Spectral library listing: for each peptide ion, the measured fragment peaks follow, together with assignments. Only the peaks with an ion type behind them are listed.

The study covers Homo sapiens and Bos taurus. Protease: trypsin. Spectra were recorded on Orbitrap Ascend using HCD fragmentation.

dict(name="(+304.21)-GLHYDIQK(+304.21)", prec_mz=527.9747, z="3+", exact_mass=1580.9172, peaks=[(451.315, 1000, "y1"), (445.734, 589, "b5^2"), (305.213, 476, "cleaved tag"), (475.314, 288, "b2"), (306.692, 265, "b3^2"), (775.435, 160, "b4")])
Certainty: very strong, 98%

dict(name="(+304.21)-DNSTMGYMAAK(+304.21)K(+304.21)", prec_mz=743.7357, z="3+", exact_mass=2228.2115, peaks=[(451.317, 1000, "y1"), (889.949, 724, "b11^2"), (738.070, 618, "parent-NH3^3"), (910.413, 611, "b6"), (420.240, 526, "b1"), (905.483, 526, "y11^2"), (737.753, 520, "parent-H2O^3"), (305.213, 457, "cleaved tag"), (578.866, 388, "y5^2"), (1346.583, 387, "b10"), (1073.461, 383, "b7"), (513.356, 381, "y4^2"), (1204.509, 361, "b8"), (1156.726, 341, "y5"), (534.290, 308, "b2"), (477.829, 297, "y3^2"), (442.303, 293, "y2^2")])
Certainty: very strong, 99%